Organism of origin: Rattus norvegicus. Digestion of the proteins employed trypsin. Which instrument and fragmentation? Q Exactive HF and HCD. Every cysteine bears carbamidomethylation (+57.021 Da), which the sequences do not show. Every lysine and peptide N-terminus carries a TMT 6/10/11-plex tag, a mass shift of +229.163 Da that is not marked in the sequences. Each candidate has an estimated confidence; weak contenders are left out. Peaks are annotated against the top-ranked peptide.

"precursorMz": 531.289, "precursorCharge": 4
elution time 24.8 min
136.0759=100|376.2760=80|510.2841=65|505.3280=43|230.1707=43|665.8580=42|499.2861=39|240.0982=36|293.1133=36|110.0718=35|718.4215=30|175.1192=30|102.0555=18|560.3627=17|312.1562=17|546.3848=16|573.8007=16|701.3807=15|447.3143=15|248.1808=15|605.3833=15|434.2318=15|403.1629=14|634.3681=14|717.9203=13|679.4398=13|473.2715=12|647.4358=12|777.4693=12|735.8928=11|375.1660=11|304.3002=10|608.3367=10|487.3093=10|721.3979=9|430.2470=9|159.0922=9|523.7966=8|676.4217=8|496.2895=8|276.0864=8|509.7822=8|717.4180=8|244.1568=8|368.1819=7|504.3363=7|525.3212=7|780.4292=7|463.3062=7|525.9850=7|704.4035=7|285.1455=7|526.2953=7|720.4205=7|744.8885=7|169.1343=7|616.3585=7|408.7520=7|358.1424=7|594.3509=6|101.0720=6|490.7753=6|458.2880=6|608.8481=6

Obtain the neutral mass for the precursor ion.
2121.127 Da, found by subtracting 1.00728 from the m/z and multiplying the difference by 4.

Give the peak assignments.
{"376.28": "y1 +K", "505.33": "y2 +E", "634.37": "y3 +E", "721.40": "y4 +S", "510.28": "b5^2", "608.34": "b7^2 +PV", "665.86": "b8^2 +D", "701.38": "b9^2 +A", "744.89": "b10^2 +S", "487.31": "y2-18", "244.16": "y2-18^2", "616.36": "y3-18", "735.89": "b10-18^2", "312.16": "int. PVD", "102.06": "Imm-E", "230.17": "tag ion"}

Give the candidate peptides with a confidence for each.
  MDGEKPVDASEEK, secure, 99%

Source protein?
threonine--tRNA ligase (Tars1, A0A0G2K9V6), residues 13 to 25.

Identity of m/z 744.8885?
m/z 744.8885: b10^2, the first 10 residues (MDGEKPVDAS), charge 2+.